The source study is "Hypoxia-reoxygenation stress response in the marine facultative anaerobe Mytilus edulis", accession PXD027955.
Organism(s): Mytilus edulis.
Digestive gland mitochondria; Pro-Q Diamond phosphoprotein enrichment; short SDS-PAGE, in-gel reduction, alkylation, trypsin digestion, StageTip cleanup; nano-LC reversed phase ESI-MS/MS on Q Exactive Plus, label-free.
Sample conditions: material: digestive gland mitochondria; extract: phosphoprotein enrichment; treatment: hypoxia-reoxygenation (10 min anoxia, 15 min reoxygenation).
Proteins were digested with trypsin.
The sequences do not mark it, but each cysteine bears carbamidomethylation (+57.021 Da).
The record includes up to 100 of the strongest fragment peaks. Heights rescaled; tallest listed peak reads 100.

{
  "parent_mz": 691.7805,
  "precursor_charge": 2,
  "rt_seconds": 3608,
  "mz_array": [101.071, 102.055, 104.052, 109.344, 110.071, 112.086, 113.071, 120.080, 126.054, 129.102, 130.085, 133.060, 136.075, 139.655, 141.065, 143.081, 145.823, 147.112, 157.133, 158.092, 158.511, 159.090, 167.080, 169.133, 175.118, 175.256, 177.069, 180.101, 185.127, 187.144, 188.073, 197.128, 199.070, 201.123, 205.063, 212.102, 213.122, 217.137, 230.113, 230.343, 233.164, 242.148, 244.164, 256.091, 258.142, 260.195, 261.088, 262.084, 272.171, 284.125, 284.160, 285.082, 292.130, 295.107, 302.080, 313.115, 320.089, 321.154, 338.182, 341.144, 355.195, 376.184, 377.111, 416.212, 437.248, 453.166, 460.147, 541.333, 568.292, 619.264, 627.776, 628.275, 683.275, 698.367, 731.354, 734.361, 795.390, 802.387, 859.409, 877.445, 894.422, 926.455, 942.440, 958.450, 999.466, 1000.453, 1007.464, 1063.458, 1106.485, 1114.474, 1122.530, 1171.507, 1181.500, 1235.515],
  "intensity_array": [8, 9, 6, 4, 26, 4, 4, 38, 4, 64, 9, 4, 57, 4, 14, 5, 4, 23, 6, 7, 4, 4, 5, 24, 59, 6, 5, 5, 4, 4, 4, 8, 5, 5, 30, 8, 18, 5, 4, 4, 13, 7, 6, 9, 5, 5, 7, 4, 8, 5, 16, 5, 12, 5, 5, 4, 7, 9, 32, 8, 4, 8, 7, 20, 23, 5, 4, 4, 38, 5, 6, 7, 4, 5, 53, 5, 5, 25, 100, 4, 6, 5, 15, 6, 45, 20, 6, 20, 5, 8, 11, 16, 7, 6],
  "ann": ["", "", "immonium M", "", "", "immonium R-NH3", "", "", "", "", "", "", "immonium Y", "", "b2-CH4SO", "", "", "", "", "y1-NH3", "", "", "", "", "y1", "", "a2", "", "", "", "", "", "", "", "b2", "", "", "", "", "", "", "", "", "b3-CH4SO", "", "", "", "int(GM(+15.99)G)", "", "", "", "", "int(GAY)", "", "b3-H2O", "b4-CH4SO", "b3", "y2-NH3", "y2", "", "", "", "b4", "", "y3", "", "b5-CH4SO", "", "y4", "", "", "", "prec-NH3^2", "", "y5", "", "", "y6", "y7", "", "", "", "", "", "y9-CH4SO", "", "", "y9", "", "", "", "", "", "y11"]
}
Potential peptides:
1. M(+15.99)GDGM(+15.99)GAYMVYR	very strong, 99%
Chemical formula: C57H87N15O19S3
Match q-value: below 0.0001
Order not shown by the fragments: none